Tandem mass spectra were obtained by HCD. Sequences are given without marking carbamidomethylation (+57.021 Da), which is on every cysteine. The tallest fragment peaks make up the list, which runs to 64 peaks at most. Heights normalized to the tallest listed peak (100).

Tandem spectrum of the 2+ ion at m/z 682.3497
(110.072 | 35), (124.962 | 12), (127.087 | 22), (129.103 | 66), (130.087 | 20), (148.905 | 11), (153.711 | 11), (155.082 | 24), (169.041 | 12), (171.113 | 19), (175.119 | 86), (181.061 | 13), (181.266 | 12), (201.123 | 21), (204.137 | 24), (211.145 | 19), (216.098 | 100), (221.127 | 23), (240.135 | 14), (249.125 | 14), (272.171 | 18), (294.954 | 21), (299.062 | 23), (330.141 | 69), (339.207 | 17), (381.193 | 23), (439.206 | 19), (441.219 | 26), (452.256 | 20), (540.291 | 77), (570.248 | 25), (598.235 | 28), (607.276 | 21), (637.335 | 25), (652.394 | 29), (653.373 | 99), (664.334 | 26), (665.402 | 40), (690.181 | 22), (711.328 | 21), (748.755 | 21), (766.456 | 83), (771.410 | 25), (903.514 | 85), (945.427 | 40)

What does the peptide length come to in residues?
Number of residues: 11.

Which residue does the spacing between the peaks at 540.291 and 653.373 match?
The separation is 113.082, consistent with leucine or isoleucine (L/I) at residue mass 113.084.

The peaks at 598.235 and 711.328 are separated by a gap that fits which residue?
That is a gap of 113.093, so it matches leucine or isoleucine (L/I) (residue mass 113.084).

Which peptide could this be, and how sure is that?
- SQNMHLIVHQ[Deamidated]R (confidence 99%)

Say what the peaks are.
b(2) 216.098; y(5) 653.373; y(1) 175.119; y(7) 903.514; y(6) 766.456; y(4) 540.291; b(3) 330.141; immonium H 110.072; b(5) 598.235; y(3) 441.219; a(5) 570.248; b(6) 711.328; y(7)++ 452.256

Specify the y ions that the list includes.
y1, y3, y4, y5, y6 and y7.

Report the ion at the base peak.
The signal at m/z 216.098 corresponds to b(2), namely the first 2 residues (SQ), charge 1+.

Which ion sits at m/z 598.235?
m/z 598.235 is labelled b(5), which refers to the first 5 residues (SQNMH), charge 1+.

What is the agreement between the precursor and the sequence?
Using the theoretical m/z of 682.3486, one obtains an error of +1.6 ppm.